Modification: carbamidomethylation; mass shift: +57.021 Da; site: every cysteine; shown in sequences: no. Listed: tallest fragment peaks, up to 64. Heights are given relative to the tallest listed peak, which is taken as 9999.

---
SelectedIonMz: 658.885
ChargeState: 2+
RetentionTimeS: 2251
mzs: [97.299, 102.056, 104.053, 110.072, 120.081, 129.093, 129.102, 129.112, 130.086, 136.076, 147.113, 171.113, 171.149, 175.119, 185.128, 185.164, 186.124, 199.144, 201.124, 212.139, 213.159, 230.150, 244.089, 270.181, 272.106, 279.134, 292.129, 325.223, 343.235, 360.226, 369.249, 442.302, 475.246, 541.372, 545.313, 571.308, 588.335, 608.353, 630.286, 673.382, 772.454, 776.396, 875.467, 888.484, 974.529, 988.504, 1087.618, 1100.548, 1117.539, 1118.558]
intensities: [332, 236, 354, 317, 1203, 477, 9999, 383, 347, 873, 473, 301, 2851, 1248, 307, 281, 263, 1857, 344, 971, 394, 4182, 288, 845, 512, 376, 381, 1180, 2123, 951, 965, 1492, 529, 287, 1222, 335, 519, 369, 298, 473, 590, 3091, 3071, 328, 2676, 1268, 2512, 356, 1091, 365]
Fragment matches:
- y1 +K, 147.113
- y3 +NV, 360.226
- y4 +D, 475.246
- y5 +L, 588.335
- y7 +GM, 776.396
- y8 +V, 875.467
- y9 +V, 974.529
- y10 +L, 1087.618
- b2 +TK, 230.150
- b3 +L, 343.235
- b4 +V, 442.302
- b5 +V, 541.372
- y1-18, 129.102
- y1-17, 130.086
- y5-17, 571.308
- b2-18, 212.139
- b3-18, 325.223
- int. VV-28, 171.149
- int. LV-28, 185.164
- int. VV, 199.144
- int. LV, 213.159
- int. LVVG, 369.249
- Imm-M, 104.053
Likeliest peptide: TKLVVGMLDNVK
Assignment confidence: firm
Calculated monoisotopic mass: 1315.7534 Da
Intensity explained: 73%
Taxon: Caulobacter vibrioides
Precursor neutral mass: 1315.755 Da

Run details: The sample originates from Caulobacter vibrioides. Sample conditions: strain: NA1000 derivative; material: cells; extract: anti-FLAG co-immunoprecipitation after formaldehyde crosslinking. Digestion protease: trypsin. The fragmentation method was HCD, and the measurements were made on Q Exactive Plus.